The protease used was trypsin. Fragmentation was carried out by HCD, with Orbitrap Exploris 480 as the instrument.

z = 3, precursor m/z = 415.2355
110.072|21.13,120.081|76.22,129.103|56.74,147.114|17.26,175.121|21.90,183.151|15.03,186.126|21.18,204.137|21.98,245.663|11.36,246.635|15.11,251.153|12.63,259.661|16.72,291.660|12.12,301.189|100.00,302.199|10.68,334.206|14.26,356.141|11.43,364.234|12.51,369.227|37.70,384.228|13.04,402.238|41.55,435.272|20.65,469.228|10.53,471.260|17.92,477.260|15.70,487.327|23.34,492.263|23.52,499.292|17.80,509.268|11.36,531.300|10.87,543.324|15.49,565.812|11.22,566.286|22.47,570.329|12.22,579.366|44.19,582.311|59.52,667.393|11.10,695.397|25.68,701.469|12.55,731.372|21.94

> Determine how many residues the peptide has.
Its length is 11 residues.

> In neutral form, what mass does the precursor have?
Multiplying (m/z − 1.00728) by 3 gives a neutral mass of 1242.685 Da.

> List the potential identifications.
{"LLHAM(+15.99)IFTPGK": "very strong"}

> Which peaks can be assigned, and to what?
110.072: immonium H, 120.081: immonium F, 129.103: y1-H2O, 147.114: y1, 186.126: y2-H2O, 204.137: y2, 251.153: internal LH, 291.660: b5^2, 301.189: y3, 356.141: internal HAM(+15.99), 364.234: b3, 384.228: y4-H2O, 402.238: y4, 435.272: b4, 469.228: internal LHAM(+15.99), 509.268: y9^2, 531.300: y5-H2O, 565.812: y10^2, 582.311: b5, 695.397: b6